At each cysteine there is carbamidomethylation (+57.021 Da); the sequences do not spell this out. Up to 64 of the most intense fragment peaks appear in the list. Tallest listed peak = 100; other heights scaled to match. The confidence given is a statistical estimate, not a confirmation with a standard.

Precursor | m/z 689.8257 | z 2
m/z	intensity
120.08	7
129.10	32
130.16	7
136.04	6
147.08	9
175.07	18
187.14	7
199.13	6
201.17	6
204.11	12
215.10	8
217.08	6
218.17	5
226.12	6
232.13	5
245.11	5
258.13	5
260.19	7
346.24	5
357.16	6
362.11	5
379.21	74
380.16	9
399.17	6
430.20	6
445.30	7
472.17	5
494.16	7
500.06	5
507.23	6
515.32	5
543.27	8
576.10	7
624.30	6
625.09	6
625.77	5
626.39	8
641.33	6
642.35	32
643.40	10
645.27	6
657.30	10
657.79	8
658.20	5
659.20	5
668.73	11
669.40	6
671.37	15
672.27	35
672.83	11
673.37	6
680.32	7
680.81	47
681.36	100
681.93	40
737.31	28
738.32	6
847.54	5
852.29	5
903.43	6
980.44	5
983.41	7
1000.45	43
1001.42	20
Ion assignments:
y1	175.07
y2	232.13
y3	379.21
y4	494.16
y6	680.32
y7	737.31
y8	852.29
y9	980.44
b3	399.17
b5	642.35
b9	1000.45
y3-17	362.11
b2-17	226.12
b5-18	624.30
b9-17	983.41
a6	671.37
precursor-18^2+	680.81
imm. F	120.08
y3 isotope	380.16
b5 isotope	643.40
y7 isotope	738.32
b9 isotope	1001.42
Proposed peptide: QNRQDGSVDFGR - 0.99
PTMs: none
Elemental formula: C55H87N21O21
Calculated mass: 1377.6385 Da
Matched intensity: 45%
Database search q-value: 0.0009
Protein's organism: Homo sapiens
Measured neutral mass: 1377.637 Da
Order taken from the database: Q1-R3, S7-V8

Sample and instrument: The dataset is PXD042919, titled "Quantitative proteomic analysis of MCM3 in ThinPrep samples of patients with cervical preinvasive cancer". In terms of species, the sample is from Homo sapiens. Sample conditions: material: cervical cytology cells (ThinPrep liquid-based sample); method: Orbitrap Fusion Lumos, DDA. Digest: trypsin. Fragments were measured at unit resolution, so match them within 0.5 m/z.